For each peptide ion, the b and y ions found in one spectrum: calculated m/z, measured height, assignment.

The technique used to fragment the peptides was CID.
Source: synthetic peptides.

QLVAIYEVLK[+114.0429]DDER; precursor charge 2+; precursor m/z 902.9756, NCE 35
304.162; 25 (y2) | 341.218; 11 (b3) | 412.255; 8 (b4) | 419.188; 14 (y3) | 494.757; 3 (y7^2) |
525.340; 10 (b5) | 534.215; 46 (y4) | 559.278; 4 (y8^2) | 636.372; 2 (b10^2) | 640.810; 5 (y9^2) |
688.403; 5 (b6) | 697.352; 7 (y10^2) | 732.870; 11 (y11^2) | 751.398; 3 (b12^2) | 776.353; 97 (y5) |
782.404; 14 (y12^2) | 815.920; 4 (b13^2) | 817.445; 13 (b7) | 838.946; 17 (y13^2) | 889.437; 52 (y6) |
916.514; 15 (b8) | 988.506; 35 (y7) | 1029.598; 19 (b9) | 1117.548; 42 (y8) | 1271.736; 17 (b10) |
1280.612; 100 (y9) | 1386.763; 7 (b11) | 1393.696; 19 (y10) | 1464.733; 26 (y11) | 1501.790; 9 (b12) |
1563.801; 9 (y12) | 1630.832; 2 (b13)

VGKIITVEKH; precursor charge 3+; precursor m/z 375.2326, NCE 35
143.100; 2 (b3^2) | 156.077; 17 (y1) | 157.097; 5 (b2) | 207.111; 2 (y3^2) | 256.184; 2 (b5^2) |
256.645; 10 (y4^2) | 284.172; 11 (y2) | 285.192; 4 (b3) | 307.169; 18 (y5^2) | 356.242; 6 (b7^2) |
363.711; 15 (y6^2) | 398.276; 5 (b4) | 413.214; 20 (y3) | 420.763; 10 (b8^2) | 484.811; 21 (b9^2) |
511.360; 13 (b5) | 512.283; 100 (y4) | 612.408; 11 (b6) | 613.330; 13 (y5) | 711.476; 1 (b7) |
726.414; 2 (y6) | 840.519; 4 (b8)

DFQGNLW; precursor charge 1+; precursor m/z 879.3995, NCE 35
391.161; 2 (b3) | 448.183; 2 (b4) | 489.246; 3 (y4) | 562.226; 8 (b5) | 617.304; 10 (y5) |
675.310; 100 (b6)

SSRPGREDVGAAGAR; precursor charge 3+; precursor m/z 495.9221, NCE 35
175.071; 6 (b2) | 301.174; 1 (y7^2) | 303.178; 4 (y3) | 321.178; 4 (b6^2) | 331.172; 9 (b3) |
374.215; 7 (y4) | 385.699; 4 (b7^2) | 428.225; 3 (b4) | 443.212; 100 (b8^2) | 445.252; 5 (y5) |
502.273; 14 (y6) | 521.257; 2 (b10^2) | 556.776; 5 (b11^2) | 578.297; 35 (y12^2) | 592.294; 5 (b12^2) |
601.342; 46 (y7) | 620.805; 11 (b13^2) | 641.348; 2 (b6) | 656.347; 31 (y13^2) | 699.863; 1 (y14^2) |
716.369; 3 (y8) | 845.411; 2 (y9)

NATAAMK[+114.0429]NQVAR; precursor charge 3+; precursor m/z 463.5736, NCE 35
175.119; 3 (y1) | 186.087; 14 (b2) | 246.156; 10 (y2) | 287.135; 6 (b3) | 294.167; 3 (y5^2) |
345.224; 18 (y3) | 358.172; 3 (b4) | 401.697; 5 (b7^2) | 415.236; 8 (y6^2) | 429.209; 6 (b5) |
473.283; 7 (y4) | 480.756; 9 (y7^2) | 516.274; 28 (y8^2) | 522.748; 8 (b9^2) | 551.793; 47 (y9^2) |
560.250; 5 (b6) | 572.282; 6 (b10^2) | 587.326; 11 (y5) | 602.317; 100 (y10^2) | 607.801; 2 (b11^2) |
637.835; 15 (y11^2)

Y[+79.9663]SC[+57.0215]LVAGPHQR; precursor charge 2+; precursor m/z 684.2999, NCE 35
303.178; 5 (y2) | 331.069; 4 (b2) | 439.254; 1 (y8^2) | 440.236; 2 (y3) | 491.100; 26 (b3) |
519.269; 10 (y9^2) | 537.289; 14 (y4) | 562.785; 3 (y10^2) | 594.311; 65 (y5) | 597.244; 7 (b10^2) |
604.184; 15 (b4) | 665.348; 100 (y6) | 703.252; 13 (b5) | 764.416; 40 (y7) | 774.289; 15 (b6) |
831.311; 4 (b7) | 877.500; 10 (y8) | 1065.422; 10 (b9) | 1193.481; 5 (b10)

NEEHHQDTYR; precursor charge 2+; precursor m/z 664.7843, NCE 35
244.093; 6 (b2) | 338.182; 8 (y2) | 373.135; 7 (b3) | 388.160; 3 (b6^2) | 410.191; 15 (y6^2) |
439.230; 60 (y3) | 478.720; 57 (y7^2) | 510.194; 21 (b4) | 543.242; 26 (y8^2) | 554.257; 24 (y4) |
577.729; 3 (b9^2) | 607.763; 10 (y9^2) | 647.253; 100 (b5) | 682.315; 53 (y5) | 775.312; 11 (b6) |
819.374; 97 (y6) | 890.339; 42 (b7) | 956.433; 32 (y7) | 991.386; 3 (b8) | 1085.476; 10 (y8) |
1154.450; 7 (b9)

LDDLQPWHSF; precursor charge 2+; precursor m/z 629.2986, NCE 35
229.118; 2 (b2) | 253.118; 1 (y2) | 344.145; 11 (b3) | 390.177; 3 (y3) | 457.229; 11 (b4) |
515.243; 1 (y8^2) | 546.759; 6 (b9^2) | 572.757; 4 (y9^2) | 576.257; 3 (y4) | 585.288; 54 (b5) |
673.309; 100 (y5) | 801.368; 9 (y6) | 868.420; 4 (b7) | 914.452; 3 (y7) | 1005.479; 2 (b8) |
1029.479; 6 (y8)

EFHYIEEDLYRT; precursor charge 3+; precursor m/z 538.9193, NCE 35
220.119; 1 (y3^2) | 276.167; 20 (y2) | 277.118; 6 (b2) | 289.124; 1 (b4^2) | 334.174; 7 (y5^2) |
345.666; 2 (b5^2) | 398.695; 5 (y6^2) | 410.187; 6 (b6^2) | 414.177; 5 (b3) | 439.230; 100 (y3) |
463.217; 7 (y7^2) | 474.709; 19 (b7^2) | 519.759; 8 (y8^2) | 532.222; 4 (b8^2) | 552.314; 25 (y4) |
577.241; 4 (b4) | 588.764; 36 (b9^2) | 601.290; 2 (y9^2) | 667.341; 30 (y5) | 669.820; 5 (y10^2) |
670.296; 6 (b10^2) | 690.325; 10 (b5) | 743.354; 2 (y11^2) | 748.346; 25 (b11^2) | 796.384; 11 (y6) |
819.367; 9 (b6) | 948.410; 3 (b7) | 1063.437; 11 (b8)

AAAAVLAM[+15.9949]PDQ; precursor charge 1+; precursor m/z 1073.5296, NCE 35
359.156; 3 (y3) | 497.308; 6 (b6) | 506.192; 8 (y4) | 568.345; 10 (b7) | 577.229; 4 (y5) |
690.313; 10 (y6) | 715.381; 100 (b8) | 789.381; 4 (y7) | 812.433; 3 (b9) | 860.418; 3 (y8) |
927.460; 6 (b10) | 931.455; 2 (y9)

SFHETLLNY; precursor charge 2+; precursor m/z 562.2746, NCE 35
182.081; 20 (y1) | 251.108; 2 (b4^2) | 296.124; 53 (y2) | 372.167; 3 (b3) | 409.208; 16 (y3) |
414.716; 4 (b7^2) | 445.224; 1 (y7^2) | 471.738; 34 (b8^2) | 501.209; 2 (b4) | 522.292; 8 (y4) |
602.257; 6 (b5) | 623.340; 1 (y5) | 715.341; 31 (b6) | 752.383; 2 (y6) | 828.425; 100 (b7) |
889.441; 1 (y7) | 942.468; 65 (b8)

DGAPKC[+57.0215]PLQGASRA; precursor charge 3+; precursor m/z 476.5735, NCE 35
173.056; 10 (b2) | 235.124; 2 (b5^2) | 244.093; 21 (b3) | 295.156; 5 (y6^2) | 333.188; 2 (y3) |
363.666; 4 (b7^2) | 400.225; 1 (y8^2) | 404.225; 2 (y4) | 420.208; 14 (b8^2) | 461.247; 28 (y5) |
484.237; 7 (b9^2) | 512.748; 2 (b10^2) | 544.287; 3 (y10^2) | 548.266; 3 (b11^2) | 589.305; 21 (y6) |
591.782; 1 (b12^2) | 592.814; 100 (y11^2) | 629.271; 3 (b6) | 669.833; 2 (b13^2) | 839.408; 3 (b8)

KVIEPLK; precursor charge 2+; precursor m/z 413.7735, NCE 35
147.113; 11 (y1) | 228.171; 6 (b2) | 260.197; 1 (y2) | 341.255; 5 (b3) | 349.726; 1 (y6^2) |
357.250; 38 (y3) | 470.297; 12 (b4) | 486.292; 8 (y4) | 567.350; 2 (b5) | 599.376; 86 (y5) |
680.434; 24 (b6) | 698.445; 100 (y6)